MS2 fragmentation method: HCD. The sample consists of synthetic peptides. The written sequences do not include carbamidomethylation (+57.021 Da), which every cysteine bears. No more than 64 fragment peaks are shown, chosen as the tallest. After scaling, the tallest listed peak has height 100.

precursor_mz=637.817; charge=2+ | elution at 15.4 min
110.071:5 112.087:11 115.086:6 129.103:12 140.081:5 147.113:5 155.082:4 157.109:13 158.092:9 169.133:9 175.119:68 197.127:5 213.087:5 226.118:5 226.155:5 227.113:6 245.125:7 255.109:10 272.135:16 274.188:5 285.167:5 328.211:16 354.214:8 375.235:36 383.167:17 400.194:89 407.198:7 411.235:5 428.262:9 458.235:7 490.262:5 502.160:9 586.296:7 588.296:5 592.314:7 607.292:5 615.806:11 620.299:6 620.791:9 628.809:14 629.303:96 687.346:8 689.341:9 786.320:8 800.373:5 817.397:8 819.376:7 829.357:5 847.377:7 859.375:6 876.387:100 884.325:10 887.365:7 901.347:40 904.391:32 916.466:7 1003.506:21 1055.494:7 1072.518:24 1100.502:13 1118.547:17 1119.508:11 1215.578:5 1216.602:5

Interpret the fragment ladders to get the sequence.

The 2+ precursor at m/z 637.817 corresponds to a neutral mass of 1273.619 Da.

For the y series, read from the C-terminus and start from water plus a proton (19.018):
y1 175.119: +156.101 = R
y2 274.188: +99.069 = V
y4 428.262: +154.074 = tentatively G + P, order unknown
y5 588.296: +160.034 = C(+57.02)
y6 689.341: +101.045 = T
y7 817.397: +128.056 = Q
y8 916.466: +99.069 = V
y9 1003.506: +87.040 = S
y10 1118.547: +115.041 = D
The gap from the last y ion to the whole peptide (MH+) is 156.08, which corresponds to R

The b ladder begins at 1.007 (a proton) and is read from the N-terminus:
b2 272.135: +271.128 = tentatively D + R, order unknown
b4 458.235: +186.100 = tentatively S + V, order unknown
b5 586.296: +128.061 = Q
b6 687.346: +101.050 = T
b7 847.377: +160.031 = C(+57.02)
b8 904.391: +57.014 = G
b10 1100.502: +196.111 = tentatively P + V, order unknown
From the last b ion to the whole peptide (MH+, less water): 156.11 = R

Given the precursor mass, the b ion at 904.391 and the y ion at 274.188 break bonds that are 97.06 apart: P

Matched to RDSVQTCGPVR, 1273.620 Da calc.

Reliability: confident, 99%
Peak assignments: 175.119 = y(1) +R, 274.188 = y(2) +V, 428.262 = y(4) +GP, 588.296 = y(5) +C, 689.341 = y(6) +T, 817.397 = y(7) +Q, 916.466 = y(8) +V, 1003.506 = y(9) +S, 1118.547 = y(10) +D, 272.135 = b(2) +RD, 458.235 = b(4) +SV, 586.296 = b(5) +Q, 687.346 = b(6) +T, 847.377 = b(7) +C, 904.391 = b(8) +G, 1100.502 = b(10) +PV, 157.109 = y(1)-H2O, 158.092 = y(1)-NH3, 354.214 = y(3)-NH3, 411.235 = y(4)-NH3, 800.373 = y(7)-NH3, 400.194 = y(7)-H2O^2, 255.109 = b(2)-NH3, 829.357 = b(7)-H2O, 887.365 = b(8)-NH3, 819.376 = a(7), 1072.518 = a(10), 628.809 = parent-H2O^2, 629.303 = parent-NH3^2, 155.082 = GP internal, 169.133 = PV-CO internal, 197.127 = PV internal, 112.087 = imm. R-NH3